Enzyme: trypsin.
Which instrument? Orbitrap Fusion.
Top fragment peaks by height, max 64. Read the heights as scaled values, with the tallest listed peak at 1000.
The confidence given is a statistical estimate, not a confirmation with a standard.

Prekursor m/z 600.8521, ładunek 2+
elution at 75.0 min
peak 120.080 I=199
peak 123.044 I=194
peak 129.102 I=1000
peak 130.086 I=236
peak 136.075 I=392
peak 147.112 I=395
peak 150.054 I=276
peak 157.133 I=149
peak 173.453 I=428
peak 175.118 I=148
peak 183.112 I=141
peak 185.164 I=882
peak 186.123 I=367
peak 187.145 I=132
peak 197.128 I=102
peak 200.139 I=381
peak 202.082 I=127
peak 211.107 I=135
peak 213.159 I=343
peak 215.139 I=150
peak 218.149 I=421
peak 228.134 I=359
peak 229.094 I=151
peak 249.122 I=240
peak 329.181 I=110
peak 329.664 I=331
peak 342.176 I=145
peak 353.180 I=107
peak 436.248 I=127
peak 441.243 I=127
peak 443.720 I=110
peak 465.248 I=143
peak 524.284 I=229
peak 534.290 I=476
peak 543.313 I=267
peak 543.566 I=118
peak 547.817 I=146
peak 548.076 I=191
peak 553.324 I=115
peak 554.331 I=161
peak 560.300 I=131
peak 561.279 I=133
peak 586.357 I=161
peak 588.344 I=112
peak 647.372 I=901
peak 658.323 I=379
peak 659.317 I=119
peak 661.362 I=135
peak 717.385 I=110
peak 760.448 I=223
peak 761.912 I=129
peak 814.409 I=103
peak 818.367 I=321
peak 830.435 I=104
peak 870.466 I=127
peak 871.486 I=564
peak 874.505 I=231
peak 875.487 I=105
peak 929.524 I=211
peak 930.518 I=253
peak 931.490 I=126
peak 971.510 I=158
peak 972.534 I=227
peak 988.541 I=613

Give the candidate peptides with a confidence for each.
1) VINNIISNSVK (99%)

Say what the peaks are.
147.112 = y1 | 534.290 = y5 | 647.372 = y6 | 760.448 = y7 | 874.505 = y8 | 988.541 = y9 | 213.159 = b2 | 441.243 = b4 | 554.331 = b5 | 129.102 = y1-H2O | 130.086 = y1-NH3 | 971.510 = y9-NH3 | 185.164 = a2 | 342.176 = int. INN

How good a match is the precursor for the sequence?
A theoretical m/z of 600.8510 puts the error at +1.9 ppm.

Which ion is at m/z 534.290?
m/z 534.290 is y5: the last 5 residues (SNSVK), charge 1+.

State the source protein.
histidine kinase (ABID13_003814, A0A3E2VPU6, Enterocloster citroniae), residues 394 to 404 (shared; other genes: 1).